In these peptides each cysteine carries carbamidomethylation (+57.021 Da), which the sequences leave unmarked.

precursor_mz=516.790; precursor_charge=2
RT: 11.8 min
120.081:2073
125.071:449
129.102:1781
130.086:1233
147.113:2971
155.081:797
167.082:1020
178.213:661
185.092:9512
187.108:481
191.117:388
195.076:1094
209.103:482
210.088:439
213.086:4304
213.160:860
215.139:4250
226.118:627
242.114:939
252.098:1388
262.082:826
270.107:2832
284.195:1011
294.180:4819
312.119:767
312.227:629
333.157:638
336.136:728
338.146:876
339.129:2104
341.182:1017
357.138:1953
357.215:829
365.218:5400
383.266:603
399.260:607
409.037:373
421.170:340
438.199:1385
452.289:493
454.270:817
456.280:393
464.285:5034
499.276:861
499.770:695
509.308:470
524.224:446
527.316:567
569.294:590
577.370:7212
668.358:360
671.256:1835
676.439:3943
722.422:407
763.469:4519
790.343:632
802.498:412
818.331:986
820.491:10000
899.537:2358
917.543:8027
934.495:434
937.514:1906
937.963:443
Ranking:
- DPGSVIVAFK	0.99
PTMs: none
Formula: C48H77N11O14
Theoretical neutral mass: 1031.5651 Da
Explained intensity: 79%
Measured neutral mass: 1031.565 Da
Peak identities: 120.08 [immonium F], 129.10 [y1-H2O], 130.09 [y1-NH3], 147.11 [y1], 155.08 [PG internal], 185.09 [a2], 187.11 [SV internal], 195.08 [b2-H2O], 213.09 [b2], 213.16 [VI internal], 242.11 [a3], 252.10 [b3-H2O], 270.11 [b3], 284.20 [IVA internal], 294.18 [y2], 312.23 [VIV internal], 339.13 [b4-H2O], 341.18 [PGSV internal], 357.14 [b4], 357.22 [GSVI internal], 365.22 [y3], 383.27 [VIVA internal], 399.26 [SVIV internal], 438.20 [b5-H2O], 464.29 [y4], 569.29 [b6], 577.37 [y5], 668.36 [b7], 676.44 [y6], 763.47 [y7], 820.49 [y8], 899.54 [y9-H2O], 917.54 [y9]

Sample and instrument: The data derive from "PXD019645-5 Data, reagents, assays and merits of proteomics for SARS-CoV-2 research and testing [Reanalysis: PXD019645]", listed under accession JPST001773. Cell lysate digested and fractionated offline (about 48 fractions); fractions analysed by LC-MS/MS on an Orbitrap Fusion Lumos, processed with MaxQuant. Digestion enzyme: trypsin. MS used: Orbitrap Fusion Lumos.